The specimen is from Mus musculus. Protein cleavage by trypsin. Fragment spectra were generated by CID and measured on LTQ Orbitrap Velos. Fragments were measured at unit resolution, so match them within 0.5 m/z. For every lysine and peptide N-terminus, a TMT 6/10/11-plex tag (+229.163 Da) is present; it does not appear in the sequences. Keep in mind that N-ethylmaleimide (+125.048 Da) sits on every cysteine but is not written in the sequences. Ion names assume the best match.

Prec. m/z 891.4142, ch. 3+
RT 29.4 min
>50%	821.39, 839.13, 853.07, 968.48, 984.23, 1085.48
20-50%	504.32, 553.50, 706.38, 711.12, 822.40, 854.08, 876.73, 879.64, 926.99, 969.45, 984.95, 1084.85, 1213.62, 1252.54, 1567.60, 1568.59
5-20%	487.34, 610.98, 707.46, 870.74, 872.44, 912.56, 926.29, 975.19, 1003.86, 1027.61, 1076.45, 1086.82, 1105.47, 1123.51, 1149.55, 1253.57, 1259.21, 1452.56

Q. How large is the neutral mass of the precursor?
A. Result 2671.221 Da; calc: (m/z − 1.00728) × 3.

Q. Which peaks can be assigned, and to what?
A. 487.34: y2-NH3, 504.32: y2, 553.50: y7(2+), 610.98: y8(2+), 706.38: y4, 707.46: y4 iso1, 711.12: y10(2+), 821.39: y5, 822.40: y5 iso1, 853.07: b13(2+), 926.29: b14(2+), 968.48: y6, 969.45: y6 iso1, 975.19: b15-H2O(2+), 984.23: b15(2+), 1027.61: b16(2+), 1084.85: b17(2+), 1105.47: y7 or b8-H2O, 1123.51: b8, 1252.54: b9, 1253.57: b9 iso1, 1452.56: b11, 1567.60: b12, 1568.59: b12 iso1

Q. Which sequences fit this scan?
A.
#1 CVSAYSGTEAEDHFDSDQK, confident

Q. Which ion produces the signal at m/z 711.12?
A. m/z 711.12 represents y10(2+), namely the last 10 residues (AEDHFDSDQK), charge 2+.

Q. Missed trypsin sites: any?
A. The peptide contains none.

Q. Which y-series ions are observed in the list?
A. y2, y4, y5, y6, y7, y8 and y10.